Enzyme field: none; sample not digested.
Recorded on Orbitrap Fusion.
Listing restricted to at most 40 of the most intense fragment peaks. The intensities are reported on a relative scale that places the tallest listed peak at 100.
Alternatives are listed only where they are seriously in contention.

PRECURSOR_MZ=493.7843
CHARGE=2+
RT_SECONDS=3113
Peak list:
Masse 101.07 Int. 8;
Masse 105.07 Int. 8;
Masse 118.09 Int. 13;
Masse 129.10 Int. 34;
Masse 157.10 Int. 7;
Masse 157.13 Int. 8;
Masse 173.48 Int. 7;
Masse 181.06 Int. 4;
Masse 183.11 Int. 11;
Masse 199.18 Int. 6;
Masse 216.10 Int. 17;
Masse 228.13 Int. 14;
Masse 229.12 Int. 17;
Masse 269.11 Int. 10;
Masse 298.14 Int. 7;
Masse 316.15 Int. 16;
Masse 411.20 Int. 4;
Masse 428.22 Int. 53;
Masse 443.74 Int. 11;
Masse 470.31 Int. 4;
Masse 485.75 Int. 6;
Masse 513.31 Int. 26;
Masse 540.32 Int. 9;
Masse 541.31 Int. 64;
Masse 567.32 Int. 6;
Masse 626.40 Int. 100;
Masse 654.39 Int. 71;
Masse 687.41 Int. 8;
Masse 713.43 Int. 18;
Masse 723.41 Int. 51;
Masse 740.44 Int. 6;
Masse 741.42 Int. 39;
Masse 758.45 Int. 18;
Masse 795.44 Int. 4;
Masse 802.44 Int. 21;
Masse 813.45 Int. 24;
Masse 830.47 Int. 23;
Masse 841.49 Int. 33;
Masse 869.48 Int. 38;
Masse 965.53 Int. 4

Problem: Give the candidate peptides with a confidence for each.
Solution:
1. GVDRIISQV - high, 99%

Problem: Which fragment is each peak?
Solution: {"y1": 118.09, "a2": 129.10, "b2": 157.10, "internal SQ": 216.10, "y2-18": 228.13, "y2-17": 229.12, "y3-17": 316.15, "b4-17": 411.20, "b4": 428.22, "internal RIIS": 470.31, "a5": 513.31, "b5": 541.31, "a6": 626.40, "b6": 654.39, "a7": 713.43, "b7-18": 723.41, "b7": 741.42, "y7-17": 813.45, "y7": 830.47, "a8": 841.49, "b8": 869.48}

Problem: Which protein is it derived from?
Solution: Biorientation of chromosomes in cell division protein 1 (BOD1, Q96IK1), residues 128 to 136.

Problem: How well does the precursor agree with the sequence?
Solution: Using the theoretical m/z of 493.7851, one obtains an error of -1.6 ppm.

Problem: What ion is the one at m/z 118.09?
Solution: The ion observed at m/z 118.09 is y1. It represents the last residue (V), charge 1+.